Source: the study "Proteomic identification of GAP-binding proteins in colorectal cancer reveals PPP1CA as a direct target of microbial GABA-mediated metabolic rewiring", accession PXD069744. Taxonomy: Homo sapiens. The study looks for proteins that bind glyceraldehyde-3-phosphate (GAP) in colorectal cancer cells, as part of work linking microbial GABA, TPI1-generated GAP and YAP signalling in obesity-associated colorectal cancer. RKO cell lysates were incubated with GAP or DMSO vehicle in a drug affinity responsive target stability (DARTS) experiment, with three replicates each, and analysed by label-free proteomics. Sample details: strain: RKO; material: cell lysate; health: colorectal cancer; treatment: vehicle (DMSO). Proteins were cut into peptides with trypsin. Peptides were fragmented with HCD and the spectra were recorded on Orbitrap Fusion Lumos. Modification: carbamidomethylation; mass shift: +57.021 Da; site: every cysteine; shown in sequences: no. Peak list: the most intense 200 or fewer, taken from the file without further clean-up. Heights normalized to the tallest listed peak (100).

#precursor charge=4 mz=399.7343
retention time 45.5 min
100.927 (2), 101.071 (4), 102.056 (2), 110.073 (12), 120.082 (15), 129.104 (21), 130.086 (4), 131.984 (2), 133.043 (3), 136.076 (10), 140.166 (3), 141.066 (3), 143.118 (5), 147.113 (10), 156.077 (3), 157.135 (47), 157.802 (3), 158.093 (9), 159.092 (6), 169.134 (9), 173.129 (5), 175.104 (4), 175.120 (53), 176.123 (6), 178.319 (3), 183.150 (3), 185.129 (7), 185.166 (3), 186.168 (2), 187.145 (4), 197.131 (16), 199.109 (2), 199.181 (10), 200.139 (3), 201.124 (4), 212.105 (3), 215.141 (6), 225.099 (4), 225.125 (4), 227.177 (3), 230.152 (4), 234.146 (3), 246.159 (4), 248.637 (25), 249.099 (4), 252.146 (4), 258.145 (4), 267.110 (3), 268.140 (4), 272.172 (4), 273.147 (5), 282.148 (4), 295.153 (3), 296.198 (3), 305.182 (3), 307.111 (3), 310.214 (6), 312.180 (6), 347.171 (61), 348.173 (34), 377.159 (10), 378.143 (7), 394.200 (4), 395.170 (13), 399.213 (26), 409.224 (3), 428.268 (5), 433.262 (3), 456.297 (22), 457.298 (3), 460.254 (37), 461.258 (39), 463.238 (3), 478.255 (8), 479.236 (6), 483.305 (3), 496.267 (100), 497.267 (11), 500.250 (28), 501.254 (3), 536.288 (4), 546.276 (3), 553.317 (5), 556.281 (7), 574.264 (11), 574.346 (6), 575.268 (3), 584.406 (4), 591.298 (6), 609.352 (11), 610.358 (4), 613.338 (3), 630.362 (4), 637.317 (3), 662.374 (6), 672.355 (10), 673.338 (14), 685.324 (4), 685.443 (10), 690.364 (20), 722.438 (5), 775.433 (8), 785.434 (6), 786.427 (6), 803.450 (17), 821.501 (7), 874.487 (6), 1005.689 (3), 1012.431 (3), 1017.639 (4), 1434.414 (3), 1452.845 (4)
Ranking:
1. AIQEHPVVLLPSHR (confidence 99%)
Modifications: none
Theoretical neutral mass: 1594.8944 Da
Mass error: +8.6 ppm
Backbone bonds with an ion: 8 of 13
Protein: Dihydroxyacetone phosphate acyltransferase (GNPAT, O15228)
Measured neutral mass: 1594.908 Da
Order taken from the database: A1-I2, Q3-H5, P6-V7, P11-S12
Peak labels:
175.120,y1+
312.180,y2+
496.267,y4+
248.637,y4++
609.352,y5+
305.182,y5++
722.438,y6+
821.501,y7+
1017.639,y9+
185.129,b2+
874.487,b8+
158.093,y1-NH3+
295.153,y2-NH3+
478.255,y4-H2O+
479.236,y4-NH3+
157.135,a2+
296.198,int. PVV
377.159,int. QEH-H2O
395.170,int. QEH
433.262,int. HPVV
101.071,immonium Q
102.056,immonium E
110.073,immonium H
176.123,y1+ isotope
497.267,y4+ isotope
610.358,y5+ isotope